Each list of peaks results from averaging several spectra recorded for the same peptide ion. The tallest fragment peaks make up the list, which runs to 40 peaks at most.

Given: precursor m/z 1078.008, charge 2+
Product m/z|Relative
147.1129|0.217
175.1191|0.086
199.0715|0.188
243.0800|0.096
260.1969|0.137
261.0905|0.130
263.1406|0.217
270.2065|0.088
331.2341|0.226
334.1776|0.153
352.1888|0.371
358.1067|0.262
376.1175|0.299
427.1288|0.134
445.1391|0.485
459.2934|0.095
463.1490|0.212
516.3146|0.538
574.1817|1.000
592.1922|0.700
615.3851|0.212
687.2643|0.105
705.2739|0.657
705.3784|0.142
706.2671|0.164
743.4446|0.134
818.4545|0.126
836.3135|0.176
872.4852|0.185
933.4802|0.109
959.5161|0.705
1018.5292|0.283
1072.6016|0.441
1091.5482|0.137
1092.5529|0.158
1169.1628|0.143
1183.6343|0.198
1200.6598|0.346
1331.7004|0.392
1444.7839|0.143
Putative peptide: MM(ox)TDSELMQLSEQVGQALK
ID confidence: medium
Also possible: M(ox)MTDSELMQLSEQVGQALK, very low
The site of the modification is ambiguous.
Fragment assignments (best match):
mz,ion
959.5161,y(9)
516.3146,y(5)
1072.6016,y(10)
1331.7004,y(12)
1200.6598,y(11)
331.2341,y(3)
147.1129,y(1)
615.3851,y(6)
1183.6343,y(11)-NH3
872.4852,y(8)
1444.7839,y(13)
260.1969,y(2)
743.4446,y(7)
459.2934,y(4)

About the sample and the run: The sample comes from Escherichia coli. The technique used to fragment the peptides was HCD.